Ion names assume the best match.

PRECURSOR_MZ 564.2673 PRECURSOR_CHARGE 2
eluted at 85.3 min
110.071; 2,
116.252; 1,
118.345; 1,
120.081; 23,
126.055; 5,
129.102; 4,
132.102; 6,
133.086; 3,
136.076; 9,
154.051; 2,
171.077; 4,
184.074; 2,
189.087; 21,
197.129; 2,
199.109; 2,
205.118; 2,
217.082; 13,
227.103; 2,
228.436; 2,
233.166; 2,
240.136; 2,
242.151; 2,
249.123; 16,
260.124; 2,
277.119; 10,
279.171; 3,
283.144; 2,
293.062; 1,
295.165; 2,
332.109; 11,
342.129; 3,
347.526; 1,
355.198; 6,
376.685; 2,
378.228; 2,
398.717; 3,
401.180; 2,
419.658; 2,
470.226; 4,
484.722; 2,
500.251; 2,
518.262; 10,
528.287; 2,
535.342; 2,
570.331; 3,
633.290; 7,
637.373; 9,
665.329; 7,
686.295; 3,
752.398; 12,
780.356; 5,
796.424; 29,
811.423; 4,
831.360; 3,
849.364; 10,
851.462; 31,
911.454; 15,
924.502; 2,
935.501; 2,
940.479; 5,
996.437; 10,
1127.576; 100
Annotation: y1 +L at 132.10 | y2 +F at 279.17 | y4 +KY at 570.33 | y6 +PE at 796.42 | y6^2 at 398.72 | y7 +D at 911.45 | b2 +SE at 217.08 | b3 +D at 332.11 | b6 +PEK at 686.30 | b7 +Y at 849.36 | b8 +F at 996.44 | b7-18 at 831.36 | a2 at 189.09 | internal EDP at 342.13 | internal PEK at 355.20 | internal DPEK at 470.23 | internal PEKY at 518.26 | internal PEKYF at 665.33 | immonium F at 120.08 | immonium Y at 136.08
Potential peptides:
- SEDPEKYFL	high
PTMs: none | Calculated mass: 1126.5183 Da | Matched intensity: 42% | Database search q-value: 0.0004 | Protein: A disintegrin and metalloproteinase with thrombospondin motifs 7 (ADAMTS7, Q9UKP4) | Neutral mass: 1126.520 Da | Residues whose order the peaks leave open: S1-E2, P4-E5

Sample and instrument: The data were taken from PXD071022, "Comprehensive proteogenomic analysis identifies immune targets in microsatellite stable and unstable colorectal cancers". The analysed material came from Homo sapiens. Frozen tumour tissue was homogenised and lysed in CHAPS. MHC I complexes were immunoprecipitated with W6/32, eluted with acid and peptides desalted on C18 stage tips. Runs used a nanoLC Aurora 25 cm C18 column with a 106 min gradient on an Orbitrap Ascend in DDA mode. The sample: material: primary tumor tissue (colon); clinical group: colorectal adenocarcinoma; extract: HLA class I peptides (W6/32 immunoprecipitation). These are peptides measured without any protease digest. The spectra were recorded on Orbitrap Ascend.